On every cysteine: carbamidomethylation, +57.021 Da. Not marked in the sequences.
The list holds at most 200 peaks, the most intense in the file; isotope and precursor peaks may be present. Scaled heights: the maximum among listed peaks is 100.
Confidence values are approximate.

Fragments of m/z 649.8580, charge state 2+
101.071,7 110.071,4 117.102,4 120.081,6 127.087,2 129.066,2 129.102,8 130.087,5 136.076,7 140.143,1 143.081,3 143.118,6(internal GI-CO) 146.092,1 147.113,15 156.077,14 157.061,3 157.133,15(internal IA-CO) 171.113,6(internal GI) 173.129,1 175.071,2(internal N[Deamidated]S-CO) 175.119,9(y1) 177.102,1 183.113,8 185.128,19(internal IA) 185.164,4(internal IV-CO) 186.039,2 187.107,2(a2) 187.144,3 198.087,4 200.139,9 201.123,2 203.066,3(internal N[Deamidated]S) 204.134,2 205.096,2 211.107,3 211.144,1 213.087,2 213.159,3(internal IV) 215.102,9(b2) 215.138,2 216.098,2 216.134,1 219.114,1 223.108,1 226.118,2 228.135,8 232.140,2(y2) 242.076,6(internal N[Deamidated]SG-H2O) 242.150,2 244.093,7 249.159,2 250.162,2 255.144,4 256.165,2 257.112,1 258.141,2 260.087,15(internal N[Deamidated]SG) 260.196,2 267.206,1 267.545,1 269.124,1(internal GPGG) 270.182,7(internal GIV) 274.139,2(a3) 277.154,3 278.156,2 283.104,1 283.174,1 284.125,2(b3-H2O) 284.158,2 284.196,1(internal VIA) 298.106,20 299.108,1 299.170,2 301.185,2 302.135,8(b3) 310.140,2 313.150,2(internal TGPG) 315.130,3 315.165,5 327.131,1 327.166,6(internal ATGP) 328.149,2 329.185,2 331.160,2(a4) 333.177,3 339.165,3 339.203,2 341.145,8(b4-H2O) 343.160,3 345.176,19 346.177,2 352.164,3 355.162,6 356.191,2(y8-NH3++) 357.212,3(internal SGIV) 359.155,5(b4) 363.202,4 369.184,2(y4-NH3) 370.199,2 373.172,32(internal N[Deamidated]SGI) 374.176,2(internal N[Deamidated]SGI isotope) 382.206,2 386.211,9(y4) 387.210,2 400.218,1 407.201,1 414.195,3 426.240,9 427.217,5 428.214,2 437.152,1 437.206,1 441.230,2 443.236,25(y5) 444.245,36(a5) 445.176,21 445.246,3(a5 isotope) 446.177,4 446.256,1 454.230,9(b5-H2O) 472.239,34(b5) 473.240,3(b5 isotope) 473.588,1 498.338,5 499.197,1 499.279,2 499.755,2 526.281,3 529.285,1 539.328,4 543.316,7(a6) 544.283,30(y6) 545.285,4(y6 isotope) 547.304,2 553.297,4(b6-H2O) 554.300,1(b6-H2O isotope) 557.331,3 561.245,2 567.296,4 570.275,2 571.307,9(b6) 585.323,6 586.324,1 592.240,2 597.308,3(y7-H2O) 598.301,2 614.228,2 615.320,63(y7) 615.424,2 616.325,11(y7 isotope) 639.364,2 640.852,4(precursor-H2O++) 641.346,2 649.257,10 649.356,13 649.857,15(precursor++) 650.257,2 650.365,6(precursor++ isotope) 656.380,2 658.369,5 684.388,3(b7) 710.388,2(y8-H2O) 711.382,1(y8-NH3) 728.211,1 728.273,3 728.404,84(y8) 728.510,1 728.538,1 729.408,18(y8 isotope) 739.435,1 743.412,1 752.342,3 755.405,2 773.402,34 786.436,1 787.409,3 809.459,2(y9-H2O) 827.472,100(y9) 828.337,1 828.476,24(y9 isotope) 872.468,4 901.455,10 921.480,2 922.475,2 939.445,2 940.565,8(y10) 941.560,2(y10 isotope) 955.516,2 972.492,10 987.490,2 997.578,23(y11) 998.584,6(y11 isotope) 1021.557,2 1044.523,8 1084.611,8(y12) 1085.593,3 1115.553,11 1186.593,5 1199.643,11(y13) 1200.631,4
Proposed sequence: VN[Deamidated]SGIVIATGPGGR (prob. 99%)
Mods: deamidation on N2; Elemental formula: C55H95N17O19; Calculated monoisotopic mass: 1297.6990 Da; Error: +1.9 ppm; Explained intensity: 59%; Backbone bonds with an ion: 12 of 13; Protein: Protein groES (AXG93_3016s1000, A0A176WBN8); Taxon: Marchantia polymorpha; Precursor neutral mass: 1297.701 Da; Order not shown by the fragments: P11-G12

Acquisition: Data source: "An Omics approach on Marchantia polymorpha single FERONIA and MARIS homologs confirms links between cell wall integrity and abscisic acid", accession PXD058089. organism=Marchantia polymorpha. Sample details: run type: fraction series; material: thallus with rhizoids; pooled conditions: Tak-1, Tak-2, Mpfer-1, Mpmri-1; extract: strong cation exchange fractionation; fraction: SCX fraction 5. The protease here was trypsin. Acquisition details: instrument Q Exactive Plus, fragmentation HCD.